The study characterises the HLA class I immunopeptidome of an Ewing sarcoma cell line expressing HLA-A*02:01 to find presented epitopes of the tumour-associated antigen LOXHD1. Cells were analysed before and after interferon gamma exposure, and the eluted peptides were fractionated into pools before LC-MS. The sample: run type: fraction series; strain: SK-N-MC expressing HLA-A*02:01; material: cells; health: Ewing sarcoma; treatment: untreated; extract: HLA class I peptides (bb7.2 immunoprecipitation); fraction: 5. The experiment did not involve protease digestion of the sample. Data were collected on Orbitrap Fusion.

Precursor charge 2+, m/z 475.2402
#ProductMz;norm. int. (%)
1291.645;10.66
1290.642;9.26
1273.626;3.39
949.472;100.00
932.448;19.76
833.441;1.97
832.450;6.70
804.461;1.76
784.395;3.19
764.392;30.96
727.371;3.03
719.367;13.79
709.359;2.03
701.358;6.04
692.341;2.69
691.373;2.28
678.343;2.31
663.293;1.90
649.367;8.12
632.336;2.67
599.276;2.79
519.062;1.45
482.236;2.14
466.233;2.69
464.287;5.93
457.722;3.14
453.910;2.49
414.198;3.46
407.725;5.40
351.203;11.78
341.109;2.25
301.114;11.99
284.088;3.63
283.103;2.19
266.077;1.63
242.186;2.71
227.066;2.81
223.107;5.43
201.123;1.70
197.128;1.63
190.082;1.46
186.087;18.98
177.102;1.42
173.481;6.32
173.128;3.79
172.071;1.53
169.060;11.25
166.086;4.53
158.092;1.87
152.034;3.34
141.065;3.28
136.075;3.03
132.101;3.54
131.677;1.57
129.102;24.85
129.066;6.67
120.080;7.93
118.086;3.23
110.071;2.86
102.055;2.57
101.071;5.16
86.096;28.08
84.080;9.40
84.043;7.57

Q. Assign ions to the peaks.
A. 166.09 y1+; 223.11 y2+; 351.20 y3+; 464.29 y4+; 649.37 y6+; 764.39 y7+; 186.09 b2+; 301.11 b3+; 599.28 b6+; 727.37 b7+; 784.40 b8+; 632.34 y6-NH3+; 169.06 b2-NH3+; 283.10 b3-H2O+; 284.09 b3-NH3+; 341.11 b4-NH3+; 709.36 b7-H2O+; 158.09 a2+; 466.23 precursor-H2O++; 949.47 precursor+; 414.20 internal DGQL; 84.04 imm Q-NH3; 84.08 imm K-NH3; 86.10 imm L/I; 101.07 imm Q; 120.08 imm F

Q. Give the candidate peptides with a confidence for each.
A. GQDGQLKGF (0.99)

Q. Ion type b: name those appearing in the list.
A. b2, b3, b6, b7 and b8.

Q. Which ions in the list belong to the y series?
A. y1, y2, y3, y4, y6 and y7.

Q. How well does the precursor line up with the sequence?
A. Calculation gives m/z 475.2405, hence an error of -0.7 ppm.